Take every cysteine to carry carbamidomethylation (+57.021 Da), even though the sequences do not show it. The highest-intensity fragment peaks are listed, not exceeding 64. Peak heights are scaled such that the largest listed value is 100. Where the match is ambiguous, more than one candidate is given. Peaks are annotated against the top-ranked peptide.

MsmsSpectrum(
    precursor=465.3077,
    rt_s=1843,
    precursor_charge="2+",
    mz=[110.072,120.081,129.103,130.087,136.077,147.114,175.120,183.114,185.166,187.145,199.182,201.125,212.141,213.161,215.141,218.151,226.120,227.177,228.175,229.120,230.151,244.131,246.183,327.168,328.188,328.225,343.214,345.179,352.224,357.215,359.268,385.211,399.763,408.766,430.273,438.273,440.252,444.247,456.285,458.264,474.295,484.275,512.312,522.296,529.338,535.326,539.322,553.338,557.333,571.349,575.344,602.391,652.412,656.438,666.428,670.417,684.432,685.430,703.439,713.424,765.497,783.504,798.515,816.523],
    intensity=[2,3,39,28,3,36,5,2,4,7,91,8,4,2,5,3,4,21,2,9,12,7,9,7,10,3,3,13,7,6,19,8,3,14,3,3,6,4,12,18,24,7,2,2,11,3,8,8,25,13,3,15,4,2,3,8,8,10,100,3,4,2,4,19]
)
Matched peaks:
  147.114 y1 +K
  246.183 y2 +V
  359.268 y3 +L
  474.295 y4 +D
  602.391 y5 +K
  703.439 y6 +T
  352.224 y6++
  816.523 y7 +L
  408.766 y7++
  227.177 b2 +LL
  328.225 b3 +T
  571.349 b5 +KD
  684.432 b6 +L
  783.504 b7 +V
  129.103 y1-H2O
  130.087 y1-NH3
  456.285 y4-H2O
  685.430 y6-H2O
  343.214 y6-H2O++
  798.515 y7-H2O
  399.763 y7-H2O++
  553.338 b5-H2O
  666.428 b6-H2O
  765.497 b7-H2O
  199.182 a2
  656.438 a6
  185.166 internal LV-CO
  187.145 internal LT-CO
  201.125 internal DL-CO
  212.141 internal TK-H2O
  213.161 internal LV
  215.141 internal LT
  229.120 internal DL
  230.151 internal TK
  244.131 internal KD
  327.168 internal TKD-H2O
  328.188 internal DLV
  345.179 internal TKD
  357.215 internal KDL
  458.264 internal LTKD
Shortlist:
* LLTKDLVK (99%)
Modified residues: none
Formula: C43H80N10O12
Mass error: +5.5 ppm
Explained intensity: 83%
Bonds covered: 7 of 7
Protein: Melanoma-associated antigen B10 (MAGEB10, Q96LZ2)
Residues the ladder does not order: none

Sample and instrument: The sample was taken from Homo sapiens. Protein digestion was performed with trypsin. Fragmentation method: HCD.